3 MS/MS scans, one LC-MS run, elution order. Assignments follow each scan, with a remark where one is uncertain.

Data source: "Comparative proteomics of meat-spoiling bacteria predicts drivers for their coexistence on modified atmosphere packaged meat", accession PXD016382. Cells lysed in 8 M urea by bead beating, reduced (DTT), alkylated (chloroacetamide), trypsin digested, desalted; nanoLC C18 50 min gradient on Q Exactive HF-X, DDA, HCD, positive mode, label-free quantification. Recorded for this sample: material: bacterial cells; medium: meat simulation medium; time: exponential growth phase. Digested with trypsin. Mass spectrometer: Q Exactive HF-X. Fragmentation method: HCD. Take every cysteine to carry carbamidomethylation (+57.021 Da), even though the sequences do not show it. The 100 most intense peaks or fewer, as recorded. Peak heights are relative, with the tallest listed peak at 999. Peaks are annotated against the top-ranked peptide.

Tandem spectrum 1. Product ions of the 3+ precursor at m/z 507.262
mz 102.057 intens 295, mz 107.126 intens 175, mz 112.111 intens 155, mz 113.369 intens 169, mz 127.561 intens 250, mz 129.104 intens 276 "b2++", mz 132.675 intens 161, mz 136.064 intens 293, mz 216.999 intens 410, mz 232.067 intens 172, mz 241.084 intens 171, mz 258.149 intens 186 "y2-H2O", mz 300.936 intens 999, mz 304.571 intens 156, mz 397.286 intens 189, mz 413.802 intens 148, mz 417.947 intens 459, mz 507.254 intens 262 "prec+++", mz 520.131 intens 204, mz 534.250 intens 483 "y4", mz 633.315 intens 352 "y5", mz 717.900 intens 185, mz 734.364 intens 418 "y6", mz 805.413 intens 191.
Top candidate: KKAEEEATVEEEK (confidence 80%); or something unlisted (confidence 20%)

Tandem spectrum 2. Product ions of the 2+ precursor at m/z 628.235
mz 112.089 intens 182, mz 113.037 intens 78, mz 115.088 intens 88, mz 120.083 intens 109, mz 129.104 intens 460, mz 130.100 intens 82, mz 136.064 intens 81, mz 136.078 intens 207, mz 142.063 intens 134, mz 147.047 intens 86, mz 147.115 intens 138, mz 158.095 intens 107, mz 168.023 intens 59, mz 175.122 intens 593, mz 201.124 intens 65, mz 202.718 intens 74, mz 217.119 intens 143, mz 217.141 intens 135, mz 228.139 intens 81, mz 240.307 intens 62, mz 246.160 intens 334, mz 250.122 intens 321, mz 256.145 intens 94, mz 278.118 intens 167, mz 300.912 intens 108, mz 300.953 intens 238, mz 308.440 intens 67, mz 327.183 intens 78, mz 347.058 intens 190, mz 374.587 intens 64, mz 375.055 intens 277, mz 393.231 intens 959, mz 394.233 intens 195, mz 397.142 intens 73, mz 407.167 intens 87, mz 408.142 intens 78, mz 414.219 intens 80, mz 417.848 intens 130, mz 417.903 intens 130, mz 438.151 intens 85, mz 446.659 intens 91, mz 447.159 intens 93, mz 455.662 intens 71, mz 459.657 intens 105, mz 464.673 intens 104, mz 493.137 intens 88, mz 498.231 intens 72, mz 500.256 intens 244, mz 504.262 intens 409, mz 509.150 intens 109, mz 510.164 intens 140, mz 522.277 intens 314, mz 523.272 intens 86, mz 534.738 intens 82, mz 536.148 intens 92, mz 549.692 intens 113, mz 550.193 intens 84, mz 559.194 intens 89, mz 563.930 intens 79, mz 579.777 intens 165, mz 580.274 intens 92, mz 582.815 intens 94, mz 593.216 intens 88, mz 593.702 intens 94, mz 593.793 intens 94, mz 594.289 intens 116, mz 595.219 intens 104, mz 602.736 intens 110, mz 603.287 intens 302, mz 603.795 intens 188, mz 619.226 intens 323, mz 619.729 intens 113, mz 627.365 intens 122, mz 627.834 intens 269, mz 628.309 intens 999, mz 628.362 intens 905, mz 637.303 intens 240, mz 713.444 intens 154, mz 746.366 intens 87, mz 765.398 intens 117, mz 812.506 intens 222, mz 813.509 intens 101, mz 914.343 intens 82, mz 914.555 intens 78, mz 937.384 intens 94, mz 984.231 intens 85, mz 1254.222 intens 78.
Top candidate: not identified

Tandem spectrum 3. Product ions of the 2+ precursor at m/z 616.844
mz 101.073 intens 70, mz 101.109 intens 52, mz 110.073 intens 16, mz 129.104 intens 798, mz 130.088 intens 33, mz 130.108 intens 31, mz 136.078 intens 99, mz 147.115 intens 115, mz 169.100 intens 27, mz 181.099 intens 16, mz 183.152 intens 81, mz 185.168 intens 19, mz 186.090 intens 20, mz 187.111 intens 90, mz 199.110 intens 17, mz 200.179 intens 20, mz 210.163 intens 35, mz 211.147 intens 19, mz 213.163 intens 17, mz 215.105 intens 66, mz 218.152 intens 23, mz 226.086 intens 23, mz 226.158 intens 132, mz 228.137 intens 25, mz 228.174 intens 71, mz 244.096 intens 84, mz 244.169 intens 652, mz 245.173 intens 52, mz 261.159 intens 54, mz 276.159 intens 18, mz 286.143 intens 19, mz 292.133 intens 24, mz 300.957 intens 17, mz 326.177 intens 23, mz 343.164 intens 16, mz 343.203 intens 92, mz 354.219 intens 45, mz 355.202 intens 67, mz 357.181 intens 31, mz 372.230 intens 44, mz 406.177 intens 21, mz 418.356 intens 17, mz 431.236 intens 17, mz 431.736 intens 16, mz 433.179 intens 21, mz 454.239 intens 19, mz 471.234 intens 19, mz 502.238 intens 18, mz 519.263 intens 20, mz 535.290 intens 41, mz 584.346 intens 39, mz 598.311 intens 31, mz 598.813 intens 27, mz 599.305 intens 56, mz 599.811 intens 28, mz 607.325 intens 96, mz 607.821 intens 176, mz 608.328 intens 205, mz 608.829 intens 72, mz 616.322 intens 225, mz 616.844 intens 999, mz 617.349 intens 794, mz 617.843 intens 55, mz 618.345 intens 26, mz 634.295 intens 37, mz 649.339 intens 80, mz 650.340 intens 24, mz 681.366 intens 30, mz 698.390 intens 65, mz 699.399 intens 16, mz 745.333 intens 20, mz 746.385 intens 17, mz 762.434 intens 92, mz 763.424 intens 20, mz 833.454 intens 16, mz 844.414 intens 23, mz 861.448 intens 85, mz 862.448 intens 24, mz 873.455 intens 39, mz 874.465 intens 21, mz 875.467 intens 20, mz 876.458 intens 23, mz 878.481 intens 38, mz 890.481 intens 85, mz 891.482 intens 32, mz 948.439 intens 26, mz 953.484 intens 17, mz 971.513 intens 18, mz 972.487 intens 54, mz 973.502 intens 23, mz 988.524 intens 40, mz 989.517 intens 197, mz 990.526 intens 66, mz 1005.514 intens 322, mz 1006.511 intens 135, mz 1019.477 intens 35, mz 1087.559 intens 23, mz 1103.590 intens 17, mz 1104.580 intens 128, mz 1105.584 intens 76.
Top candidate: no peptide assigned